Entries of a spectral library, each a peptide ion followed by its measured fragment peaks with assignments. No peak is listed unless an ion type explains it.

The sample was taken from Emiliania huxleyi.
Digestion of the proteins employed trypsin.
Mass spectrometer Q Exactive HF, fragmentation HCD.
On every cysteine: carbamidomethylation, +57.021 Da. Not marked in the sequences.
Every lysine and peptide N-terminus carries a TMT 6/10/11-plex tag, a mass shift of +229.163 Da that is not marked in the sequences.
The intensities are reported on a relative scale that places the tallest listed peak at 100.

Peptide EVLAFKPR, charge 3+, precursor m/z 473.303
112.087[4] <R-NH3 immonium> | 120.081[22] <F immonium> | 158.093[10] <y1-NH3> | 175.119[26] <y1> | 230.170[100] <cleaved tag>
255.145[5] <y2-NH3> | 272.172[5] <y2> | 331.218[2] <a1> | 359.213[9] <b1> | 430.286[3] <a2>
458.282[9] <b2> | 571.365[6] <b3> | 573.868[2] <b6²⁺> | 642.403[5] <b4> | 789.469[3] <b5>
Probability correct: 99%

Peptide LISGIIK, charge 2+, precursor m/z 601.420
183.113[1] <int(IS-H2O)> | 201.124[1] <int(IS)> | 230.171[100] <cleaved tag> | 240.135[2] <int(ISG-H2O)> | 258.145[3] <int(ISG)>
315.260[28] <a1> | 343.255[43] <b1> | 359.249[1] <y1-NH3> | 371.230[2] <int(ISGI)> | 376.276[39] <y1>
428.344[5] <a2> | 456.339[15] <b2> | 489.360[20] <y2> | 543.371[6] <b3> | 582.382[3] <b4-H2O>
659.466[6] <y4> | 685.481[5] <a5> | 713.476[9] <b5> | 746.498[10] <y5> | 826.561[4] <b6>
859.582[8] <y6>
Probability correct: 90%

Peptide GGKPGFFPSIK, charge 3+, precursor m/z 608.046
120.081[11] <F immonium> | 230.170[100] <cleaved tag> | 287.192[5] <b1> | 302.150[4] <int(PGF)> | 344.213[4] <b2>
351.239[10] <b3²⁺> | 376.276[49] <y1> | 428.276[15] <b5²⁺> | 489.360[14] <y2> | 501.811[22] <b6²⁺>
575.345[9] <b7²⁺> | 576.392[17] <y3> | 673.445[36] <y4> | 673.476[3] <a3> | 701.471[6] <b3>
820.511[5] <y5> | 974.621[6] <a6> | 1002.612[3] <b6> | 1121.647[4] <y8>
Probability correct: 99%